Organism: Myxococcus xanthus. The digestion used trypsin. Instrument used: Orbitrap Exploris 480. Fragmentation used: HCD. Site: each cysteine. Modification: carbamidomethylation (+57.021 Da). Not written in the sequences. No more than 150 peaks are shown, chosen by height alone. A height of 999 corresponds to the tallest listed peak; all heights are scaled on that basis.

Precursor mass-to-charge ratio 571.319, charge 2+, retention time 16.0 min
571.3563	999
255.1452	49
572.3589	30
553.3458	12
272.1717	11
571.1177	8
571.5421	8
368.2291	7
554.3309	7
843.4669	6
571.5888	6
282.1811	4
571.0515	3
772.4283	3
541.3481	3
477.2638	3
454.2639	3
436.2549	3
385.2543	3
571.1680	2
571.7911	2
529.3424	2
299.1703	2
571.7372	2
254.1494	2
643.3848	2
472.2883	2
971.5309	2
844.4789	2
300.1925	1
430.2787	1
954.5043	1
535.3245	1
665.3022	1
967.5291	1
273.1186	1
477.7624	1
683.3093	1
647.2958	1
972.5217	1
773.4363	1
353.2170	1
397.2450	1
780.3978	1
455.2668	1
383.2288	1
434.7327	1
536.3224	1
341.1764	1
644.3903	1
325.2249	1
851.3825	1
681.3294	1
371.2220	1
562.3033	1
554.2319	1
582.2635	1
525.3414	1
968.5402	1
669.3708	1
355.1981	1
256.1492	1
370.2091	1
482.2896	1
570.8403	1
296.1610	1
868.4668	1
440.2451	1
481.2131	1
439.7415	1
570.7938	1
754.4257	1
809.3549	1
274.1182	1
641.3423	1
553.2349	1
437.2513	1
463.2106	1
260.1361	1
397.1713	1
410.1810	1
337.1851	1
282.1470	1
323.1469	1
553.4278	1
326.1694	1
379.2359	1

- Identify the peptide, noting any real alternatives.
  GLQAENVRVVG
Certainty: 99%

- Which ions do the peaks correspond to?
  430.28 y4, 529.34 y5, 643.38 y6, 772.43 y7, 843.47 y8, 971.53 y9, 299.17 b3, 370.21 b4, 868.47 b8, 434.73 b8^2, 967.53 b9, 754.43 y7-H2O, 954.50 y9-NH3, 477.26 y9-H2O^2, 282.15 b3-NH3, 477.76 y9-H2O^2+i, 644.39 y6+i, 773.44 y7+i, 968.54 b9+i